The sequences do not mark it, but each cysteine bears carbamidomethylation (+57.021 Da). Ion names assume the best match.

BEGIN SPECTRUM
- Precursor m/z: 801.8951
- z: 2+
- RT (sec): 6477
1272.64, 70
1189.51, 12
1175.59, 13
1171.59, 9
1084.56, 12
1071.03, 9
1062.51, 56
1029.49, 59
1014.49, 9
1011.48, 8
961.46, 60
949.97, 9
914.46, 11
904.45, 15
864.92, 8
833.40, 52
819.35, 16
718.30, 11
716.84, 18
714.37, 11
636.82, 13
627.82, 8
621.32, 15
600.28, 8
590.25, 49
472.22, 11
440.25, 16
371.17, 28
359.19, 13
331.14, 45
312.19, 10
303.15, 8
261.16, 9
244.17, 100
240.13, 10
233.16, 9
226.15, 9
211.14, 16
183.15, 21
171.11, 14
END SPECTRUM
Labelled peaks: 244.17 y2 +PK, 359.19 y3 +D, 621.32 y5 +YV, 833.40 y7 +PD, 904.45 y8 +A, 961.46 y9 +G, 1062.51 y10 +T, 1175.59 y11 +L, 1272.64 y12 +P, 636.82 y12 2+, 716.84 y13 2+ +C, 171.11 b2 +GI, 331.14 b3 +C, 226.15 y2-H2O, 440.25 y4-H2O, 627.82 y12-H2O 2+, 303.15 a3, 183.15 internal PL-CO, 211.14 internal PL, 312.19 internal PLT, 371.17 internal ICP, 472.22 internal CPLT, 590.25 internal PDYVD
Suggested sequence: GICPLTGAPDYVDPK 0.99
Modified residues: only the fixed ones
Elemental formula: C71H111N17O23S
Theoretical neutral mass: 1601.7759 Da
Precursor mass error: -0.2 ppm
Matched intensity: 75%
Bond coverage: 10 of 14
Organism: Aquifex aeolicus
Observed mass: 1601.776 Da
Residues the ladder does not order: G1-I2, P9-D10, Y11-V12, P14-K15

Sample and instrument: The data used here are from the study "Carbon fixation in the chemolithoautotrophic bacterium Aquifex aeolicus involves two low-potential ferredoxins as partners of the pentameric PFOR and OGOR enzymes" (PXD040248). The sample is from Aquifex aeolicus. Conditions of this sample: strain: VF5; material: cells; medium: SME mineral medium with thiosulfate under H2/CO2; time: late exponential phase; extract: total protein extract (5% SDS), S-Trap digestion. Proteins were proteolysed with trypsin. Run on Q Exactive, fragmented with HCD.